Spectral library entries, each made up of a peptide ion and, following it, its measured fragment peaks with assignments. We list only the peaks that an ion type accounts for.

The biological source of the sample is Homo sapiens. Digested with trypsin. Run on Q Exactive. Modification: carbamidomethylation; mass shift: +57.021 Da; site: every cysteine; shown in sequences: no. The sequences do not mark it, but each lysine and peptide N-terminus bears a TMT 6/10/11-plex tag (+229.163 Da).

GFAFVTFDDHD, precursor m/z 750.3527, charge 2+
110.072 999 Imm-H
120.081 246 Imm-F
201.124 33 internal VT
230.170 245 cleaved tag
253.093 296 y2-18
271.103 513 y2
287.192 72 b1
368.120 112 y3-18
386.131 227 y3
406.262 76 a2
434.260 140 b2
477.303 56 a3
501.158 96 y4
505.297 374 b3
624.368 133 a4
652.365 587 b4
741.347 177 p-18^2
834.469 133 b6-18
852.481 249 b6
1114.572 222 b8
1229.603 439 b9
Certainty: 99%